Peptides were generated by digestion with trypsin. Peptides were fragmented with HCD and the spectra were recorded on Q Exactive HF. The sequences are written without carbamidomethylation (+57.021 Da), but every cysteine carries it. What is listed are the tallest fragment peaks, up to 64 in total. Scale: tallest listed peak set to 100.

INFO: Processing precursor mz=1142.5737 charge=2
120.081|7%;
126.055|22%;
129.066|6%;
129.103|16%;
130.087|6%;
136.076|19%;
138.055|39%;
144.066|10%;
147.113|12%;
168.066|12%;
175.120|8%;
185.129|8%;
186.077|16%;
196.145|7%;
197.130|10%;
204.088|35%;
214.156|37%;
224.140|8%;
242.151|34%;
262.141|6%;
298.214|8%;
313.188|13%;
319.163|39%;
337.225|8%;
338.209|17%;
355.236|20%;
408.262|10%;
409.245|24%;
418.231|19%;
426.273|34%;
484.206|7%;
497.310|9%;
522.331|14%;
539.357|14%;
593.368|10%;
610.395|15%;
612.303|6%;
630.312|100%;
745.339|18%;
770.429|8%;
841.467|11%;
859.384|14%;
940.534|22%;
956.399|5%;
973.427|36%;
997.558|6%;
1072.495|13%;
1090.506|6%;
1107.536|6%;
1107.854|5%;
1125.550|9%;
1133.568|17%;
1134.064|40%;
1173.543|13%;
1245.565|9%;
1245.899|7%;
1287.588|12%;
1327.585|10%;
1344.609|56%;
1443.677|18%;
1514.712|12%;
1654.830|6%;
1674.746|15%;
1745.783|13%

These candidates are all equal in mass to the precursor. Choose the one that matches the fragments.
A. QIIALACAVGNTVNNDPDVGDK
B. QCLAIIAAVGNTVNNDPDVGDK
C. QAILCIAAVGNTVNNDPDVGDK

Answer: A
Matched fragment ions of the b and y series: 26 for A, 19 for B and 21 for C.

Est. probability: 0.99
Peak annotations:
mz,ion
630.31,y6
1344.61,y13
1134.06,p-NH3²⁺
319.16,y3
214.16,a2
973.43,y9
242.15,b2
426.27,b4
409.25,b4-NH3
940.53,b9
355.24,b3
418.23,y4
1443.68,y14
745.34,y7
1133.57,p-H2O²⁺
338.21,b3-NH3
129.10,y1-H2O
1674.75,y16
610.40,b6
522.33,b5-NH3
539.36,b5
859.38,y8
1745.78,y17
1072.50,y10
1173.54,y11
1287.59,y12
1514.71,y15
147.11,y1
841.47,b8
593.37,b6-NH3
1327.59,y13-NH3
408.26,b4-H2O
224.14,b2-H2O
298.21,internal IIA
185.13,internal IA
337.23,b3-H2O
770.43,b7
484.21,internal PDVGD
130.09,y1-NH3
1654.83,b16
997.56,b10
612.30,y6-H2O
262.14,y2
956.40,y9-NH3